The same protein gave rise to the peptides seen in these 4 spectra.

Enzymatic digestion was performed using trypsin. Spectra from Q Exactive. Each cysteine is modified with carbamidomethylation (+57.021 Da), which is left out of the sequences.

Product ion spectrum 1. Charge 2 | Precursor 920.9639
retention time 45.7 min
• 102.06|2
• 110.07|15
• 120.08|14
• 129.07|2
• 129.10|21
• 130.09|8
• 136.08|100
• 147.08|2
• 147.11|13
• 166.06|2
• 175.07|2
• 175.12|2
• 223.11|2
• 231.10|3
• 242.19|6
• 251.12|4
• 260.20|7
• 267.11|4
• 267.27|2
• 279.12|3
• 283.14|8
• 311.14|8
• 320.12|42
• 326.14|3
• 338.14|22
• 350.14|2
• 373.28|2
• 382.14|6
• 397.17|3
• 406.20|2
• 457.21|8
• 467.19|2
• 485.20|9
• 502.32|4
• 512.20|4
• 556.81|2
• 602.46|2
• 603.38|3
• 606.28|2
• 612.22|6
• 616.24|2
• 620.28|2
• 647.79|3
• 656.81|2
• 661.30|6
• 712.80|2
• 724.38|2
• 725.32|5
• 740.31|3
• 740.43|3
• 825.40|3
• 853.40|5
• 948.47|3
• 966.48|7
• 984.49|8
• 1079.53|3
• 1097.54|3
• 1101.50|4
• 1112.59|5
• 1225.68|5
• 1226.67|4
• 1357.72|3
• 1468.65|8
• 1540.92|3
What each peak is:
147.11,y1
260.20,y2
373.28,y3
502.32,y4
603.38,y5
740.43,y6
984.49,y8
1112.59,y9
556.81,y9(2+)
1225.68,y10
175.07,b2
338.14,b3
485.20,b4
616.24,b5
1101.50,b9
1468.65,b12
129.10,y1-18
130.09,y1-17
242.19,y2-18
966.48,y8-18
825.40,y13-17(2+)
320.12,b3-18
467.19,b4-18
661.30,b11-18(2+)
147.08,a2
457.21,a4
231.10,int TE
251.12,int FM-28
267.11,int EH
279.12,int FM
283.14,int YF-28
311.14,int YF
382.14,int DEH
102.06,imm. E
110.07,imm. H
120.08,imm. F
136.08,imm. Y
Putative peptide: SSYFMLKDEHTELLK - 99%

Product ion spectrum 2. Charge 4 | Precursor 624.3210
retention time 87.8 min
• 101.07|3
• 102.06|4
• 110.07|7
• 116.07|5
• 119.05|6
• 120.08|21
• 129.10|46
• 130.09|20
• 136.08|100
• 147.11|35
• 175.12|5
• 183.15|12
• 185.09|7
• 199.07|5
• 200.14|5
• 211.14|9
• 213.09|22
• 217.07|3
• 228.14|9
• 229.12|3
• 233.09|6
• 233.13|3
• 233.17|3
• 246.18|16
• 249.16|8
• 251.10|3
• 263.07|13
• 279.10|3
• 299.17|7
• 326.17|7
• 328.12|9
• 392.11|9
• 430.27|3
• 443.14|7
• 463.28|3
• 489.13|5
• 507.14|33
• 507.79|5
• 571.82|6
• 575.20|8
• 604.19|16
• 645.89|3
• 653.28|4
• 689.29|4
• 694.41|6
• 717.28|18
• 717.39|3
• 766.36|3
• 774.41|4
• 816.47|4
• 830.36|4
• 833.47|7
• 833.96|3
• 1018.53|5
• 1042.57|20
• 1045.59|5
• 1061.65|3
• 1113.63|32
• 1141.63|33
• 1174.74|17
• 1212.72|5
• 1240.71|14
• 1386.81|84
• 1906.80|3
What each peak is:
147.11,y1
246.18,y2
1061.65,y9
1174.74,y10
1386.81,y12
263.07,b2
392.11,b3
507.14,b4
604.19,b5
717.28,b6
830.36,b7
129.10,y1-18
130.09,y1-17
199.07,b2-64
328.12,b3-64
489.13,b4-18
653.28,b6-64
766.36,b7-64
689.29,a6
183.15,int PL-28
185.09,int DP-28
211.14,int PL
213.09,int DP
229.12,int DL
251.10,int YD-28
279.10,int YD
326.17,int DPL
102.06,imm. E
136.08,imm. Y
Putative peptide: M[Oxidation]DEDPLLYDPDLTKRPAYVVK - 99%

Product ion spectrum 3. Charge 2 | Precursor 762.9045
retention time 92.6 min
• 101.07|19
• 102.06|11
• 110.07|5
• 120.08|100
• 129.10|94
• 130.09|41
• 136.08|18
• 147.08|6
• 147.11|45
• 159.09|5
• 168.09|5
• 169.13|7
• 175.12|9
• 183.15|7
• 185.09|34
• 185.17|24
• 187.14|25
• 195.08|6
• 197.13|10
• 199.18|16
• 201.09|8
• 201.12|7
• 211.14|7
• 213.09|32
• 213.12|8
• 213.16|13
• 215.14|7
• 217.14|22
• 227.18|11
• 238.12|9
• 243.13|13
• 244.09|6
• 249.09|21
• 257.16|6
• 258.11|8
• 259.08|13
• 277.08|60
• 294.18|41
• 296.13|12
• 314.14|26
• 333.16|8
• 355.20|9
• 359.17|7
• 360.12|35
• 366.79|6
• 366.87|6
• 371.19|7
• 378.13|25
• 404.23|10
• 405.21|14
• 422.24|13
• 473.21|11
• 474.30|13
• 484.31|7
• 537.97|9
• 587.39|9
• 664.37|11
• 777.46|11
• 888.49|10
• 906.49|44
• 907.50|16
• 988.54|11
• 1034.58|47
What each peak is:
147.11,y1
294.18,y2
422.24,y3
664.37,y5
777.46,y6
906.49,y7
1034.58,y8
277.08,b2
378.13,b3
129.10,y1-18
130.09,y1-17
404.23,y3-18
405.21,y3-17
888.49,y7-18
213.09,b2-64
259.08,b2-18
314.14,b3-64
360.12,b3-18
473.21,b4-18
249.09,a2
187.14,int TI-28
197.13,int TI-18
199.18,int LL-28
215.14,int TI
227.18,int LL
243.13,int EL
258.11,int EQ
371.19,int LEQ
484.31,int IKEL
101.07,imm. Q
102.06,imm. E
120.08,imm. F
Putative peptide: M[Oxidation]ETIKELLEQFK - 99%

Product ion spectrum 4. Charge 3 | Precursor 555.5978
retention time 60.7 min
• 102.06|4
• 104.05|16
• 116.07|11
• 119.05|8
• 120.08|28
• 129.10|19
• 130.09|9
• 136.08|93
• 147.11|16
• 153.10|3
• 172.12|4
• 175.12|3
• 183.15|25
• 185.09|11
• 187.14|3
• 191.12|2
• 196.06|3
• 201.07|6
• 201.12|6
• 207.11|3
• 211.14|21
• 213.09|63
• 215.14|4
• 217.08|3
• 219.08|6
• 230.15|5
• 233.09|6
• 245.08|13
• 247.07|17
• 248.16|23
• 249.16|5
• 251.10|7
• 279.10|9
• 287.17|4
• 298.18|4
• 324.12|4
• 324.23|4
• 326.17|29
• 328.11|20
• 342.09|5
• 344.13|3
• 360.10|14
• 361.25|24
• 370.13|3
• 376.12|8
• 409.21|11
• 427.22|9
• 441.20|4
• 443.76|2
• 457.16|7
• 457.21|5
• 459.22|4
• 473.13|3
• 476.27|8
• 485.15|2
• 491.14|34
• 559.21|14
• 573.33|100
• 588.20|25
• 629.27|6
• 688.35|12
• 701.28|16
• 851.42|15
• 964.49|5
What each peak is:
147.11,y1
248.16,y2
361.25,y3
476.27,y4
573.33,y5
287.17,y5(2+)
688.35,y6
851.42,y7
247.07,b2
376.12,b3
491.14,b4
588.20,b5
701.28,b6
129.10,y1-18
130.09,y1-17
230.15,y2-18
116.07,y2-17(2+)
473.13,b4-18
219.08,a2
183.15,int PL-28
185.09,int DP-28
187.14,int LT-28
211.14,int PL
213.09,int DP
215.14,int LT
217.08,int DE-28
245.08,int DE
251.10,int YD-28
279.10,int YD
324.23,int PLL
326.17,int DPL
328.11,int DPD
342.09,int DED-18
360.10,int DED
427.22,int PDLT
441.20,int DPDL
457.16,int DEDP
102.06,imm. E
104.05,imm. M
136.08,imm. Y
Putative peptide: MDEDPLLYDPDLTK - 99%

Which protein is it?
Benzoyl-CoA reductase, subunit C (HMPREF9195_01437, A0AA87NRR8, Treponema medium).

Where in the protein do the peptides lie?
METIKELLEQFK (1-12), SSYFMLKDEHTELLK (202-216), MDEDPLLYDPDLTK (292-305), MDEDPLLYDPDLTKRPAYVVK (292-312).

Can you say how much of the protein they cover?
48 of the 382 residues, or 13%.